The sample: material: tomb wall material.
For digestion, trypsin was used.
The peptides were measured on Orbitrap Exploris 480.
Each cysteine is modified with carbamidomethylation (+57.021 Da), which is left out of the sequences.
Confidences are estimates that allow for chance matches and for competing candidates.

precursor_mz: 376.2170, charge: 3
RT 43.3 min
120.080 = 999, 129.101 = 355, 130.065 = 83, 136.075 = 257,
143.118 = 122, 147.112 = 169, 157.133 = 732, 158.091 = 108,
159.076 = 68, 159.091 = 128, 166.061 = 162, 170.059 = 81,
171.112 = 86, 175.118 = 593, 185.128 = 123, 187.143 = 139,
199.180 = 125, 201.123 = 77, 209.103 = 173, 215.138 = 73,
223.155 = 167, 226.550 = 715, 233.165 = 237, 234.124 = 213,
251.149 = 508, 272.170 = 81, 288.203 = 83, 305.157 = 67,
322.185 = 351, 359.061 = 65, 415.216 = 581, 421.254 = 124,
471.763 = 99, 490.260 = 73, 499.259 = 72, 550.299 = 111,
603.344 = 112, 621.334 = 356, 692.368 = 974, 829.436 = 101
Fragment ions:
* 175.12 = y1
* 322.19 = y2
* 421.25 = y3
* 550.30 = y4
* 621.33 = y5
* 692.37 = y6
* 829.44 = y7
* 415.22 = y7^2+
* 471.76 = y8^2+
* 185.13 = b2
* 158.09 = y1-NH3
* 305.16 = y2-NH3
* 157.13 = a2
* 209.10 = internal HA
* 223.16 = internal LH-CO
* 251.15 = internal LH
* 120.08 = imm(F)
Candidate sequences: {"ALLHAAEVFR": "99%"}
PTMs: none | Formula: C52H83N15O13 | Theoretical neutral mass: 1125.6295 Da | Mass error: -0.3 ppm | Intensity explained: 63% | Bonds covered: 8 of 9 | Precursor neutral mass: 1125.629 Da